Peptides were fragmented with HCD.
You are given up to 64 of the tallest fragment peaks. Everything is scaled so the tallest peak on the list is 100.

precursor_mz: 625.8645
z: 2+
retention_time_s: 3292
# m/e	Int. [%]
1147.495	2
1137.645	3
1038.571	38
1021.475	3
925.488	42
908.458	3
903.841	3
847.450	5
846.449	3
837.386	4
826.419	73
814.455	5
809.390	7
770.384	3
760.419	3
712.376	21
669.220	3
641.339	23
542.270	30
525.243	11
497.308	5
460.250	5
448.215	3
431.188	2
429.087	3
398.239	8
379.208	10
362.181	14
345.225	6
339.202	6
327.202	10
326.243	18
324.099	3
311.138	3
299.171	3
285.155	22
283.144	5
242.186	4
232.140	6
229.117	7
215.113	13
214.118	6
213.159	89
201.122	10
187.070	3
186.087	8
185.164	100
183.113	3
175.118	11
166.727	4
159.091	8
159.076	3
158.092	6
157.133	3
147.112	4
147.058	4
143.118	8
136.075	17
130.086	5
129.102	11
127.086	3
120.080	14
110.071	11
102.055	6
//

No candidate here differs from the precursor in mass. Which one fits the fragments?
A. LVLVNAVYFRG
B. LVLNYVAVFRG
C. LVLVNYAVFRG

The answer is A.

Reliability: 99%
Peak annotations: [(185.16, "a2"), (213.16, "b2"), (826.42, "y7"), (925.49, "y8"), (1038.57, "y9"), (542.27, "y4"), (641.34, "y5"), (285.16, "VNA internal"), (712.38, "y6"), (326.24, "b3"), (136.08, "imm. Y"), (362.18, "y3-NH3"), (120.08, "imm. F"), (215.11, "y2-NH3"), (525.24, "y4-NH3"), (327.20, "LVN internal"), (379.21, "y3"), (398.24, "LVNA internal"), (186.09, "NA internal"), (809.39, "y7-NH3"), (214.12, "VN internal"), (158.09, "NA-CO internal"), (232.14, "y2"), (283.14, "YF-CO internal"), (448.22, "NAVY internal"), (1137.65, "y10"), (908.46, "y8-NH3"), (311.14, "YF internal")]